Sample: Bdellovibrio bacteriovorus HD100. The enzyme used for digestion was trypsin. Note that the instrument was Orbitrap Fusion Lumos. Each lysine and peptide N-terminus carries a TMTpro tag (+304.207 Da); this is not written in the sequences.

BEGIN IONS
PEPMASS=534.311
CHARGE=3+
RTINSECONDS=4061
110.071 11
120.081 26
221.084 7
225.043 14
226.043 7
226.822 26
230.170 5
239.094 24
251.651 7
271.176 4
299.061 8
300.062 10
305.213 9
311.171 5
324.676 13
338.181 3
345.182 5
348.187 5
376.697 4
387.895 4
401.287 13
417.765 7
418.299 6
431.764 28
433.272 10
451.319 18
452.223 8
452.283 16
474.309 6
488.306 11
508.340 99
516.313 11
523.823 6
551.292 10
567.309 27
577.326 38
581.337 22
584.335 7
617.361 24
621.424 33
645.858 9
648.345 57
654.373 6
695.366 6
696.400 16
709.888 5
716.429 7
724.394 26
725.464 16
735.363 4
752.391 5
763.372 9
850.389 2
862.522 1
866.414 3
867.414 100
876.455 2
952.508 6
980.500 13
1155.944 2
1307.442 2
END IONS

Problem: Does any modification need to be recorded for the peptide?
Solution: No, there is none to report.

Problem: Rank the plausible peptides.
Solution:
#1 FDQGDIIGK [99%]

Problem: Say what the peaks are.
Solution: 120.081 Imm-F | 305.213 whole tag | 451.319 y1 | 452.283 b1 | 508.340 y2 | 567.309 b2 | 621.424 y3 | 695.366 b3 | 735.363 b4-NH3 | 752.391 b4 | 850.389 b5-NH3 | 867.414 b5 | 980.500 b6
Likely interfering peptide: QSGFLDPVNYR [z=3] - 338.181 y2 | 452.223 y3 | 551.292 y4 | 577.326 b3 | 648.345 y5 | 724.394 b4 | 763.372 y6 | 876.455 y7 | 952.508 b6